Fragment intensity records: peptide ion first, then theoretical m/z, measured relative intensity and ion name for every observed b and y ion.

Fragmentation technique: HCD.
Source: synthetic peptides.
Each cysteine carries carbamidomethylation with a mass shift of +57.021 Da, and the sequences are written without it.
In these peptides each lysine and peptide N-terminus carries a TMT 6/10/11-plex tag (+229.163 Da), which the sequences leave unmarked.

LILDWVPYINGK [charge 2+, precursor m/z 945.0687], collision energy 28
343.25 / 18.99 b1;
376.28 / 3.00 y1;
433.30 / 8.00 y2;
456.34 / 26.00 b2;
547.34 / 15.00 y3;
569.42 / 14.00 b3;
660.42 / 4.00 y4;
684.45 / 58.98 b4;
870.53 / 27.00 b5;
920.54 / 100.00 y6;
969.60 / 71.00 b6;
1019.61 / 15.00 y7;
1205.69 / 35.01 y8;
1320.71 / 12.00 y9;
1342.80 / 5.00 b9;
1433.80 / 10.00 y10;
1546.88 / 6.00 y11

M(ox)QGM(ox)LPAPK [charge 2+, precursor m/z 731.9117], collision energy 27
376.28 / 7.00 y1;
377.21 / 20.00 b1;
473.33 / 100.00 y2;
505.26 / 9.00 b2;
544.37 / 5.00 y3;
562.29 / 4.00 b3;
641.42 / 87.01 y4;
709.32 / 12.00 b4;
754.50 / 11.00 y5;
822.41 / 26.00 b5;
901.54 / 2.00 y6;
958.56 / 4.00 y7;
990.49 / 17.00 b7;
1086.62 / 5.00 y8

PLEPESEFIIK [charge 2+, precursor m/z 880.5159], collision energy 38
327.22 / 4.00 b1;
376.28 / 64.99 y1;
440.31 / 43.99 b2;
489.36 / 38.99 y2;
569.35 / 100.00 b3;
602.44 / 15.00 y3;
666.40 / 3.00 b4;
749.51 / 13.00 y4;
795.45 / 10.00 b5;
878.55 / 3.00 y5;
882.48 / 4.00 b6;
965.59 / 9.00 y6;
1011.52 / 14.00 b7;
1094.63 / 2.00 y7;
1158.59 / 13.00 b8;
1191.68 / 33.01 y8;
1271.67 / 9.00 b9;
1320.72 / 3.00 y9;
1384.76 / 4.00 b10;
1433.81 / 1.00 y10

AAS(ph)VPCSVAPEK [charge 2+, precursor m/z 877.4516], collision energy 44
301.21 / 100.00 b1;
372.24 / 58.98 b2;
376.28 / 64.01 y1;
505.32 / 9.00 y2;
602.37 / 81.98 y3;
673.41 / 27.00 y4;
772.48 / 2.00 y5;
859.51 / 4.00 y6;
1116.59 / 3.00 y8

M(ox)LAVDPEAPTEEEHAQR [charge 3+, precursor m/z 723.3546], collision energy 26
175.12 / 4.00 y1;
256.14 / 3.00 y4(2+);
303.18 / 4.00 y2;
374.21 / 7.00 y3;
377.21 / 2.00 b1;
385.18 / 1.00 y6(2+);
449.70 / 3.00 y7(2+);
490.29 / 5.00 b2;
500.23 / 5.00 y8(2+);
511.27 / 9.00 y4;
548.75 / 100.00 y9(2+);
561.33 / 12.00 b3;
584.27 / 37.99 y10(2+);
640.32 / 8.00 y5;
660.40 / 25.00 b4;
697.32 / 50.98 y12(2+);
754.83 / 2.00 y13(2+);
769.36 / 11.00 y6;
775.42 / 93.02 b5;
872.47 / 1.00 b6;
897.92 / 3.00 b14(2+);
898.40 / 11.00 y7;
933.44 / 2.00 b15(2+);
997.47 / 2.00 b16(2+);
999.45 / 12.00 y8;
1001.52 / 18.99 b7;
1072.55 / 30.00 b8;
1096.50 / 68.02 y9;
1167.54 / 11.00 y10;
1296.58 / 2.00 y11;
1393.63 / 3.00 y12

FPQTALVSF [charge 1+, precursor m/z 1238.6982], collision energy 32
253.12 / 2.00 y2;
377.24 / 71.00 b1;
474.29 / 6.00 b2;
602.35 / 23.00 b3;
703.40 / 36.01 b4;
774.43 / 75.00 b5;
862.47 / 16.00 y8;
887.52 / 100.00 b6;
986.59 / 66.99 b7;
1073.62 / 28.00 b8

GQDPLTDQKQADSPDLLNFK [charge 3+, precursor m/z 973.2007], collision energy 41
287.19 / 13.00 b1;
376.28 / 23.00 y1;
415.25 / 15.00 b2;
432.28 / 3.00 y5(2+);
523.34 / 17.00 y2;
530.28 / 100.00 b3;
627.33 / 3.00 b4;
637.39 / 15.00 y3;
721.41 / 2.00 b9(2+);
740.41 / 5.00 b5;
750.47 / 6.00 y4;
785.44 / 3.00 b10(2+);
841.46 / 2.00 b6;
863.56 / 8.00 y5;
878.47 / 7.00 b12(2+);
956.49 / 9.00 b7;
978.58 / 1.00 y6;
981.56 / 1.00 y13(2+);
1028.02 / 3.00 b15(2+);
1075.63 / 5.00 y7;
1084.55 / 2.00 b8;
1162.67 / 5.00 y8;
1348.73 / 1.00 y10

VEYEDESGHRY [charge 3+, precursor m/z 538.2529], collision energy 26
182.08 / 6.00 y1;
238.12 / 6.00 y3(2+);
266.63 / 7.00 y4(2+);
310.15 / 24.00 y5(2+);
329.24 / 6.00 b1;
338.18 / 9.00 y2;
374.67 / 17.00 y6(2+);
432.19 / 20.00 y7(2+);
458.28 / 52.00 b2;
475.24 / 14.00 y3;
496.71 / 4.00 y8(2+);
578.24 / 3.00 y9(2+);
619.29 / 89.01 y5;
621.34 / 74.02 b3;
638.29 / 2.00 b9(2+);
716.34 / 5.00 b10(2+);
748.34 / 28.00 y6;
750.39 / 56.01 b4;
863.36 / 45.00 y7;
865.41 / 100.00 b5;
992.41 / 6.00 y8;
994.46 / 27.00 b6;
1081.49 / 4.00 b7;
1138.51 / 5.00 b8

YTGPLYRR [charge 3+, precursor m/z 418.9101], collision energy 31
175.12 / 38.99 y1;
247.65 / 4.00 y3(2+);
331.22 / 2.00 y2;
352.71 / 7.00 y5(2+);
381.22 / 7.00 y6(2+);
393.23 / 11.00 b1;
431.75 / 13.00 y7(2+);
494.28 / 18.99 y3;
540.81 / 13.00 b7(2+);
551.30 / 100.00 b3;
607.37 / 3.00 y4;
648.36 / 1.00 b4;
704.42 / 2.00 y5;
761.44 / 10.00 y6;
862.49 / 3.00 y7;
924.50 / 2.00 b6

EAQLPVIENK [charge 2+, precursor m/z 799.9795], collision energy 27
359.21 / 25.00 b1;
376.28 / 10.00 y1;
430.25 / 18.01 b2;
464.79 / 3.00 y6(2+);
490.32 / 24.00 y2;
558.31 / 47.00 b3;
619.36 / 18.99 y3;
671.39 / 95.02 b4;
732.45 / 15.00 y4;
831.51 / 4.00 y5;
867.51 / 13.00 b6;
928.57 / 100.00 y6;
980.60 / 13.00 b7;
1041.65 / 15.00 y7;
1109.64 / 12.00 b8;
1169.71 / 11.00 y8;
1223.68 / 3.00 b9;
1240.75 / 15.00 y9

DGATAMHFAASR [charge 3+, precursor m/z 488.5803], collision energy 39
175.12 / 23.00 y1;
262.15 / 4.00 y2;
333.19 / 10.00 y3;
344.68 / 26.00 y6(2+);
402.22 / 8.00 b2;
404.23 / 56.01 y4;
410.20 / 3.00 y7(2+);
457.22 / 10.00 b7(2+);
473.26 / 22.00 b3;
530.76 / 4.00 b8(2+);
551.29 / 100.00 y5;
574.30 / 50.98 b4;
645.34 / 95.02 b5;
688.35 / 30.00 y6;
776.38 / 52.00 b6;
819.39 / 6.00 y7;
890.43 / 2.00 y8

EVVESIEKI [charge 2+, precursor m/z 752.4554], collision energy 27
359.21 / 37.01 b1;
458.28 / 52.00 b2;
489.36 / 37.99 y2;
557.35 / 34.01 b3;
618.40 / 22.00 y3;
686.39 / 48.00 b4;
686.91 / 100.00 b8(2+);
731.49 / 9.00 y4;
773.42 / 18.01 b5;
818.52 / 38.99 y5;
886.51 / 10.00 b6;
947.56 / 31.01 y6;
1015.55 / 26.00 b7;
1046.63 / 35.01 y7;
1145.70 / 26.00 y8

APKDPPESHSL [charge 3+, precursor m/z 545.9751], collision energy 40
110.07 / 40.99 imm H;
132.10 / 2.00 y1;
219.13 / 3.00 y2;
301.21 / 8.00 b1;
356.19 / 2.00 y3;
378.26 / 2.00 b3(2+);
435.78 / 100.00 b4(2+);
443.22 / 1.00 y4;
484.30 / 9.00 b5(2+);
532.83 / 1.00 b6(2+);
597.35 / 14.00 b7(2+);
640.87 / 11.00 b8(2+);
669.32 / 2.00 y6;
766.37 / 6.00 y7;
870.54 / 8.00 b4

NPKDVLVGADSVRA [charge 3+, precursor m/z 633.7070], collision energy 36
246.16 / 2.00 y2;
344.21 / 32.01 b1;
345.22 / 4.00 y3;
399.77 / 5.00 b3(2+);
432.26 / 43.99 y4;
457.28 / 100.00 b4(2+);
506.81 / 34.01 b5(2+);
547.28 / 3.00 y5;
563.36 / 41.99 b6(2+);
612.89 / 18.01 b7(2+);
618.32 / 2.00 y6;
641.40 / 10.00 b8(2+);
675.34 / 18.01 y7;
676.92 / 6.00 b9(2+);
729.93 / 2.00 y12(2+);
734.43 / 39.99 b10(2+);
774.41 / 15.00 y8;
777.95 / 10.00 b11(2+);
778.45 / 38.99 y13(2+);
827.48 / 5.00 b12(2+);
887.49 / 12.00 y9;
986.56 / 16.00 y10;
1101.59 / 3.00 y11